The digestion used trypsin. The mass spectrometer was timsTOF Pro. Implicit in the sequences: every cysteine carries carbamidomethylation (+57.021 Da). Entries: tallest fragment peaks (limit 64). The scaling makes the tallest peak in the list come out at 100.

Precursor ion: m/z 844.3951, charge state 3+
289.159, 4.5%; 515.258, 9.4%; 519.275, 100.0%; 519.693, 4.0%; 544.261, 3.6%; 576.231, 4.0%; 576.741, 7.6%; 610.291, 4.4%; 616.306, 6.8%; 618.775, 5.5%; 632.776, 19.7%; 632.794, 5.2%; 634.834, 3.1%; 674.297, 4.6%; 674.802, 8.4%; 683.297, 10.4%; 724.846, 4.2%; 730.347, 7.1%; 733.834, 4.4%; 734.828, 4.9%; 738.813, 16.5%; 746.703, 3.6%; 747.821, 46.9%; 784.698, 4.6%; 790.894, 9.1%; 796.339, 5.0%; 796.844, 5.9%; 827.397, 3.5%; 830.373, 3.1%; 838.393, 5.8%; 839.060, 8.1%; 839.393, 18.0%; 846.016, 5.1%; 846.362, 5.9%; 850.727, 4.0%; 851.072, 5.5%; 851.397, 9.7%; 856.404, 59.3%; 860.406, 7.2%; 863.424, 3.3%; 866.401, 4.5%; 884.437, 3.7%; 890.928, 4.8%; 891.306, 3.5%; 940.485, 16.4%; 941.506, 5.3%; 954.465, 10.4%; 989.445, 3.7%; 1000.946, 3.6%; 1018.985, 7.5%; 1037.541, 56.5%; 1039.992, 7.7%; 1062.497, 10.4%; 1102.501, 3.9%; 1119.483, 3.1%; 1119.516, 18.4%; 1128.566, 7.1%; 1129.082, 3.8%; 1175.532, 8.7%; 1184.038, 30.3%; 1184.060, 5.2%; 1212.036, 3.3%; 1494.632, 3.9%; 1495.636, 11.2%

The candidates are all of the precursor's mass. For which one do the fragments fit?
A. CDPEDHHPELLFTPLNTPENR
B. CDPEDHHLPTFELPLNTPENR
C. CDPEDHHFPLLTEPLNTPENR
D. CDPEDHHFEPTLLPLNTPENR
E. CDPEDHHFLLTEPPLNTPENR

Which one? E, CDPEDHHFLLTEPPLNTPENR. Counting the matched b and y ions gives 8 for A, 8 for B, 9 for C, 9 for D and 16 for E.

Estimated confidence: 0.99
Matched peaks:
519.275 → y9++
1037.541 → y9
747.821 → b12++
632.776 → b10++
738.813 → b12-H2O++
940.485 → y8
683.297 → b11++
515.258 → y4
730.347 → y6
1128.566 → y19++
616.306 → y5
796.844 → b13++ 13C
838.393 → parent-H2O+++
796.339 → b13++
674.297 → b11-H2O++
289.159 → y2
519.693 → b8++
576.231 → b9++
1494.632 → b12
891.306 → b7